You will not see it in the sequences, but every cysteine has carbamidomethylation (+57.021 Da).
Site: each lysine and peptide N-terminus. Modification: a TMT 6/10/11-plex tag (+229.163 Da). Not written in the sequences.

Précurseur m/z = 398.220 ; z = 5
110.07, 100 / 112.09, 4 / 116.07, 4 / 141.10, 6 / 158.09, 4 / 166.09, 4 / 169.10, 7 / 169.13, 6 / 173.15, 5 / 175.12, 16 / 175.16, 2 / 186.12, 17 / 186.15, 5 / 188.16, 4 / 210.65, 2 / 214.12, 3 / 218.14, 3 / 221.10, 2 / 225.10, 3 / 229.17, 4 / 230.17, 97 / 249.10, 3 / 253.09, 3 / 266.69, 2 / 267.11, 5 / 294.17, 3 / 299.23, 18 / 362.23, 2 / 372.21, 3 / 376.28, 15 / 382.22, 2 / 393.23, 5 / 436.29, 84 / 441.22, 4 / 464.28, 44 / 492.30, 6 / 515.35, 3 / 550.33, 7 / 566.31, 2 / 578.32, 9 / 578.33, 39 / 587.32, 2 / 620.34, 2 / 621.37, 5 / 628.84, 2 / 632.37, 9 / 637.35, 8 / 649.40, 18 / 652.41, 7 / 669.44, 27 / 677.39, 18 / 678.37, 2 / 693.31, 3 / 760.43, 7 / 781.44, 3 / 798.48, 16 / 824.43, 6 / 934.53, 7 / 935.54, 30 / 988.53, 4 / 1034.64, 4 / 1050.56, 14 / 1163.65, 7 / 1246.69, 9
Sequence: PHNVM(+15.99)IDHEHRK
Confidence: 99%
Modifications: oxidation on M5
Chemical formula: C80[13C]8H141N25[15N]2O23S
Backbone bonds with an ion: 10 of 11
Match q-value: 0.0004
Measured neutral mass: 1986.064 Da
Stretches of unproven order: P1-H2
Fragment annotation: immonium H = 110.07, cleaved tag = 230.17, a2 = 436.29, b2 = 464.28, b3 = 578.33, y5 = 935.54, y3 = 669.44, b4 = 677.39, a1 = 299.23, a4 = 649.40, internal NV-CO = 186.12, y4 = 798.48, y1 = 376.28, y6 = 1050.56, y8-CH4SO = 1246.69, b5-CH4SO = 760.43, y7 = 1163.65, y3-NH3 = 652.41, a3 = 550.33, b5 = 824.43, internal HE = 267.11, immonium R-NH3 = 112.09, internal HE-H2O = 249.10, internal DH = 253.09, internal NV = 214.12, internal HR = 294.17, y2-NH3 = 515.35, internal DH-CO = 225.10, y2++ = 266.69

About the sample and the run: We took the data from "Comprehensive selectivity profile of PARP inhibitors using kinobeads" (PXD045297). The biological source of the sample is Homo sapiens. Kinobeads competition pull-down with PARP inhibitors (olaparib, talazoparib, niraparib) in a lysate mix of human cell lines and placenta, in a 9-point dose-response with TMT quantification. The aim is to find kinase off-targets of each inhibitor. The sample: material: lysate mix of HEK293, K-562, HepG2 cells and placenta; method: kinobeads pull-down, TMT labelled. Digestion of the proteins employed trypsin.